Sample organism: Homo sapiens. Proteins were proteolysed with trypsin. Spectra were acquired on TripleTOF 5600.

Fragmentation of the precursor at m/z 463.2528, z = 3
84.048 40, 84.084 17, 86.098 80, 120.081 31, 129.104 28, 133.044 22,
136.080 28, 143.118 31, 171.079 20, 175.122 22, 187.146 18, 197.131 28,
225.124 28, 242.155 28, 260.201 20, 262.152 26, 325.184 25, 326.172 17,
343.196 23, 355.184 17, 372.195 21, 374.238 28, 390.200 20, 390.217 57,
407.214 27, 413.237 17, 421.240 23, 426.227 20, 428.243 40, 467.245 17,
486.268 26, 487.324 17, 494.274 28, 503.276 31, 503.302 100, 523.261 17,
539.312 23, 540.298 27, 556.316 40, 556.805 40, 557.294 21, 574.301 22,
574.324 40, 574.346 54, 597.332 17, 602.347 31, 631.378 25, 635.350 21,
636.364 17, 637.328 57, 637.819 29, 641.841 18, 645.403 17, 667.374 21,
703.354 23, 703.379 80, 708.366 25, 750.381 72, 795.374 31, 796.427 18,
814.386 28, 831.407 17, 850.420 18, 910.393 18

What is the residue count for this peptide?
It contains 12 residues.

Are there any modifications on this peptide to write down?
No, there is none to report.

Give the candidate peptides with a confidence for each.
QLTLTQEALQSR
Conf.: 99%
Alternatives: none close

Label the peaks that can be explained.
| m/z | ion |
|---|---|
| 86.098 | L/I immonium |
| 175.122 | y1 |
| 225.124 | b2-NH3 |
| 242.155 | b2 |
| 262.152 | y2 |
| 325.184 | b3-H2O |
| 326.172 | b3-NH3 |
| 343.196 | b3 |
| 372.195 | y3-H2O |
| 390.217 | y3 |
| 407.214 | y7-H2O^2 |
| 486.268 | y4-NH3 |
| 503.302 | y4 |
| 539.312 | b5-H2O |
| 540.298 | b5-NH3 |
| 556.316 | y5-H2O |
| 557.294 | y5-NH3 |
| 574.324 | y5 |
| 667.374 | b6-H2O |
| 703.379 | y6 |
| 796.427 | b7-H2O |

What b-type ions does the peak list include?
b2 and b3.

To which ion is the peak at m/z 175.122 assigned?
Peak m/z 175.122 -> y1: the last residue (R), charge 1+.